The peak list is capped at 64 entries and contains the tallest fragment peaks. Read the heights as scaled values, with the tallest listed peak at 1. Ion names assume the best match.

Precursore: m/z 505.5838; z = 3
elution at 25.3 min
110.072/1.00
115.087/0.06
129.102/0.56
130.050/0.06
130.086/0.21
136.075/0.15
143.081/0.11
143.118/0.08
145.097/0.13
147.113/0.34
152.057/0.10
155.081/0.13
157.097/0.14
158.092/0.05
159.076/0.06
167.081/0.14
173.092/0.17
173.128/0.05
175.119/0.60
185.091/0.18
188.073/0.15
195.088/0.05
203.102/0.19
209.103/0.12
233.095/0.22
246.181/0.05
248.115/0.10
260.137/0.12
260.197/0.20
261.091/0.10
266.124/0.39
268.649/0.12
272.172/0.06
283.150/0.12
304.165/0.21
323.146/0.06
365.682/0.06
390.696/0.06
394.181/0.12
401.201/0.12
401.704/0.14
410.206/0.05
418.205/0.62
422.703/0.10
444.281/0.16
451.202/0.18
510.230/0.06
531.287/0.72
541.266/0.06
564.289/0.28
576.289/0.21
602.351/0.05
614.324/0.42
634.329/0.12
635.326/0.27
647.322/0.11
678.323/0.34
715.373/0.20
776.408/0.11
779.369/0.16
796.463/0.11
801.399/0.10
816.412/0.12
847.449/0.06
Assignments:
  110.072 imm(H)
  145.097 internal AT-CO
  155.081 internal AT-H2O
  158.092 y_1-NH3+
  173.092 internal AT
  175.119 y_1+
  185.091 internal TT-H2O
  195.088 internal GH
  203.102 internal TT
  248.115 b_3-H2O+
  266.124 b_3+
  304.165 y_2+
  323.146 internal GHQ
  394.181 b_4+
  410.206 b_9-H2O++
  418.205 y_3+
  451.202 b_5+
  531.287 y_4+
  564.289 b_6+
  614.324 y_5-CH4SO+
  635.326 b_7+
  678.323 y_5+
  715.373 y_6-CH4SO+
  779.369 y_6+
Best match: AGHQGLATTM(ox)INER
P(correct): 0.99
Elemental formula: C61H103N21O22S
Precursor mass error: -0.8 ppm
Share of listed intensity explained: 57%
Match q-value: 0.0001
Residues the ladder does not order: A1-H3

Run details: The origin of the sample is Phaeocystis antarctica. Proteolysis was carried out with trypsin. What were the spectra measured on? Q Exactive.